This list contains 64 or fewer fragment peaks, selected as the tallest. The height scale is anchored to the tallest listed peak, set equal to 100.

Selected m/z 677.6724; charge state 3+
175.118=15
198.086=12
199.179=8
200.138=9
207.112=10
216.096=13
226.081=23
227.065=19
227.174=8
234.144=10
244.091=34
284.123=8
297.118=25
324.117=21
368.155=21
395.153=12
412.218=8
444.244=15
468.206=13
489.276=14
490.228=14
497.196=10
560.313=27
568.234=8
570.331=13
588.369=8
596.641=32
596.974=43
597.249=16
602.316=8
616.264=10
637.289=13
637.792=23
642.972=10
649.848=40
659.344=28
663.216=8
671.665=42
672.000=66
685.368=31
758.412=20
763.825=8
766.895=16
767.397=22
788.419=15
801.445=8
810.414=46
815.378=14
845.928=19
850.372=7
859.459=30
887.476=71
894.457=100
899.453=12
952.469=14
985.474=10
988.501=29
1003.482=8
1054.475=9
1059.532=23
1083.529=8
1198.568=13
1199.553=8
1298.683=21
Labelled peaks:
mz,ion
234.144,y2+ +SK
588.369,y5+ +LQL
887.476,y8+ +PSD
444.244,y8++
1298.683,y12+
649.848,y12++
685.368,y13++ +A
766.895,y14++ +Y
810.414,y15++ +S
845.928,y16++ +A
894.457,y17++ +P
596.641,y17+++
244.091,b2+ +QD
226.081,b2-H2O+
227.065,b2-NH3+
324.117,b3-NH3+
395.153,b4-NH3+
216.096,a2+
671.665,parent-H2O+++
672.000,parent-NH3+++
200.138,int. AK
284.123,int. DPA
412.218,int. PDAK
490.228,int. PASYA
596.974,y17+++ 13C
767.397,y14++ 13C
Interpretation: QDPASYAPDAKPSDLQLSK (confidence 0.99)
Mods: none
Chemical formula: C88H139N23O32
Calculated monoisotopic mass: 2029.9956 Da
Precursor error: -0.1 ppm
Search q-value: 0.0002
Source protein: Membrane protein MLC1 (MLC1, Q15049)
Measured neutral mass: 2029.995 Da
Order taken from the database: Q1-D2, P8-K11, P12-D14, L15-L17, S18-K19

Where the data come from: Derived from Homo sapiens. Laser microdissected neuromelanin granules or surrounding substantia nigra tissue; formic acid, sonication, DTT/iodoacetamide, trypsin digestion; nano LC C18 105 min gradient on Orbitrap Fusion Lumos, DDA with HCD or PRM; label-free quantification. Protein digestion was performed with trypsin. Fragmentation: HCD; instrument: Orbitrap Fusion Lumos.